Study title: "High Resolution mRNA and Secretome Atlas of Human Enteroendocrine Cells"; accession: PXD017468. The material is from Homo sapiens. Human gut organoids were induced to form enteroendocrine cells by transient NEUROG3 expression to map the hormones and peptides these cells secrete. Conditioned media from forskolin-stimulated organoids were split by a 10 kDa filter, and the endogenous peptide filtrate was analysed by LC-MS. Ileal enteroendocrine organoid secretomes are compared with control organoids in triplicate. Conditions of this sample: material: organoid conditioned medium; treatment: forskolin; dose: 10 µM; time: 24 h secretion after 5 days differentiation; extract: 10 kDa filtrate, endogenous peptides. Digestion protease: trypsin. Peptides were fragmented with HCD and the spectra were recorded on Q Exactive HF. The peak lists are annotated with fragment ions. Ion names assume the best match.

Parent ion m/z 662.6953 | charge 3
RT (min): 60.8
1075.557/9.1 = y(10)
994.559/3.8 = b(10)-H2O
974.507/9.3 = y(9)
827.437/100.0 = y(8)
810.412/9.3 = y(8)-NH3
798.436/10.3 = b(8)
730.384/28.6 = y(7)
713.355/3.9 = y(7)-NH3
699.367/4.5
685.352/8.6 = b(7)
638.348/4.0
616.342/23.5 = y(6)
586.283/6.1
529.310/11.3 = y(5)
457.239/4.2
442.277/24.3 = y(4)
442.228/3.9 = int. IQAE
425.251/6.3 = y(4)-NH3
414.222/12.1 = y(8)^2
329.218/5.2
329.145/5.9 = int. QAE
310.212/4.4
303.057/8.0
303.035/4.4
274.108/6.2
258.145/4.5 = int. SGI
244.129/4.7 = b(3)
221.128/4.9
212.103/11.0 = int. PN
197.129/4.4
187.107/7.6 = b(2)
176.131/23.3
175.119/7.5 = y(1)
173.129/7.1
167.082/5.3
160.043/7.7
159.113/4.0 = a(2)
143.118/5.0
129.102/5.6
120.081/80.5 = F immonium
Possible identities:
  VSGIQAELLTFPNSSPGLR | firm
PTMs: none
Precursor mass error: +3.0 ppm
Intensity explained: 78%
Backbone bonds with an ion: 12 of 18
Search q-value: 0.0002
Protein match: Cadherin-1 (CDH1, P12830)
Protein positions: 132-150